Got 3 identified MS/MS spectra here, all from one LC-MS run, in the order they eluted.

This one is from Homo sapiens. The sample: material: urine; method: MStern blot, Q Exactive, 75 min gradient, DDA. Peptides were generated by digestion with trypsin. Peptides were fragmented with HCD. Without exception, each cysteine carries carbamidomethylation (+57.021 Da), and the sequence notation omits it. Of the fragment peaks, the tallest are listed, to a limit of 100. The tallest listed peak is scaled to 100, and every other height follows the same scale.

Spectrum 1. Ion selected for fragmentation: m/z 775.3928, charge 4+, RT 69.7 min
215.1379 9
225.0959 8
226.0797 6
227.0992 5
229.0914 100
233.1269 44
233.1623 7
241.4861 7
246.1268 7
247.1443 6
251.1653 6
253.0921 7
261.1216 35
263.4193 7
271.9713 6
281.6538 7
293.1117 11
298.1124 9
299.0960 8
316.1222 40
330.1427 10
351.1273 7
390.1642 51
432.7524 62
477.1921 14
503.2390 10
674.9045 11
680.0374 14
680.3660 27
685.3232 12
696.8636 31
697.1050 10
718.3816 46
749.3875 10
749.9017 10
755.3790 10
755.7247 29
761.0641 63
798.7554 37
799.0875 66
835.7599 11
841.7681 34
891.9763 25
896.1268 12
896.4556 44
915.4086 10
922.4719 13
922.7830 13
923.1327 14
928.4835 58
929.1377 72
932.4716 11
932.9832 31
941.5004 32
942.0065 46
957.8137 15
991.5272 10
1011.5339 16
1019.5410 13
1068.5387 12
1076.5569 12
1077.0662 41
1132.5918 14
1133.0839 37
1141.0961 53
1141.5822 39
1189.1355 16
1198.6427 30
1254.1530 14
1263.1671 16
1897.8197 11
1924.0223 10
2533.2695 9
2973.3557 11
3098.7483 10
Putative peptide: NNSPYEIENGVVWVSFRGADYSLRAVR [near certain, 99%]
Precursor neutral mass: 3097.542 Da | Order not fixed by the main ion series: G10-V11, W13-V14, S15-D20, Y21-L23, R24-R27
Marked peaks:
  229.0914 b2
  799.0875 y21+++ isotope
  761.0641 y20+++
  432.7524 y7++
  928.4835 y24+++
  1141.0961 y20++
  390.1642 internal PYE
  942.0065 y16++ isotope
  316.1222 b3
  798.7554 y21+++
  841.7681 y22+++
  941.5004 y16++
  932.9832 y16-NH3++
  696.8636 y12-H2O++
  680.3660 y18+++ isotope
  891.9763 y15++
  1189.1355 y21-NH3++
  477.1921 internal SPYE
  680.0374 y18+++
  1132.5918 y20-NH3++
  1019.5410 y18++
  1076.5569 y19++
  896.1268 y23+++
  749.3875 y13++
  298.1124 b3-H2O
  299.0960 b3-NH3
  251.1653 y4++

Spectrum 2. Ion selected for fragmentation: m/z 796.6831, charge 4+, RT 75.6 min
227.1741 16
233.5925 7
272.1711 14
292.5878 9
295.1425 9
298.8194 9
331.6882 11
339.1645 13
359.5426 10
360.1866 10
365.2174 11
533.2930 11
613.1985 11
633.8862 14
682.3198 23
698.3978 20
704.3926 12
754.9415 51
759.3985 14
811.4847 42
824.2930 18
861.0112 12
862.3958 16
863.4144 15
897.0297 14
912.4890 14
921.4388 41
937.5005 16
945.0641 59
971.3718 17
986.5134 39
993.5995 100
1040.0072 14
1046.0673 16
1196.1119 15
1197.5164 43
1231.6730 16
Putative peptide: IIFPNHACEDPPAVLLEVQGTLQRPLVR at M+1 [very likely, 90%]
Precursor neutral mass: 3182.703 Da (M+1 peak) | Order not fixed by the main ion series: F3-D10, P12-A13, V18-R28
Marked peaks:
  993.5995 y18++
  945.0641 y17++
  754.9415 y13++
  1197.5164 b10
  811.4847 y14++
  698.3978 y12++
  227.1741 b2
  633.8862 y11++
  861.0112 y15++
  704.3926 b6-H2O
  365.2174 internal PPAV

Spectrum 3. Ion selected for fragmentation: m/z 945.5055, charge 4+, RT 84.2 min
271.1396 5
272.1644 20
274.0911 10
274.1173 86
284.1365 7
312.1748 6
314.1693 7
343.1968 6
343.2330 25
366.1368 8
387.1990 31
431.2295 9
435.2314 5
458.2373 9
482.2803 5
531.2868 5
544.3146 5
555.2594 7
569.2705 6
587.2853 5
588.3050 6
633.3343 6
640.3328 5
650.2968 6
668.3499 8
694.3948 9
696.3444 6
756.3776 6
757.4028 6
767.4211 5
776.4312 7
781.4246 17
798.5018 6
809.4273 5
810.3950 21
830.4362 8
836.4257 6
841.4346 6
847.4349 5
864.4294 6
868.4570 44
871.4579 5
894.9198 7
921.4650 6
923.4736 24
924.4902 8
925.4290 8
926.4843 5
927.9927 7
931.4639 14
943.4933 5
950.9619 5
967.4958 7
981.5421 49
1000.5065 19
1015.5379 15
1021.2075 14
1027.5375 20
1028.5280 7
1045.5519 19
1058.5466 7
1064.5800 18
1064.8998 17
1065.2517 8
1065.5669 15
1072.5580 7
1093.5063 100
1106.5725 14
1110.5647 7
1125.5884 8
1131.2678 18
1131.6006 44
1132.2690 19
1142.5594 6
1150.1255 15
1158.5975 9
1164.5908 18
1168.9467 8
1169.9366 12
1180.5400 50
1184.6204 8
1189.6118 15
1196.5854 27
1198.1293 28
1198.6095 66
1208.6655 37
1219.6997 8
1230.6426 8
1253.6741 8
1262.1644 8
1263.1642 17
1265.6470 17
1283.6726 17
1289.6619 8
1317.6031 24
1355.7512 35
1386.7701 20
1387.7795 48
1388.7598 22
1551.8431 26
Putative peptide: SWLAELQQWLKPGLKVLSIAQAHSPAFSCEQVR at M+1 [very likely, 90%]
Precursor neutral mass: 3777.993 Da (M+1 peak) | Order not fixed by the main ion series: S1-W2, L6-W9, P12-K15, L17-A22, P25-A26, F27-C29, E30-Q31, V32-R33
Marked peaks:
  1093.5063 y9
  274.1173 b2
  1180.5400 y10
  1131.6006 y30+++ isotope
  387.1990 b3
  1198.1293 y22++
  1317.6031 y11
  1000.5065 y18++
  1064.5800 y28+++
  1131.2678 y30+++
  1189.6118 y22-NH3++
  458.2373 b4
  1168.9467 b31+++
  1262.1644 y23++
  1253.6741 y23-NH3++
  925.4290 y7
  314.1693 internal LAE
  1142.5594 b9
  650.2968 y11-H2O++
  569.2705 b5-H2O
  950.9619 y17++
  531.2868 y4
  587.2853 b5
  271.1396 internal AQA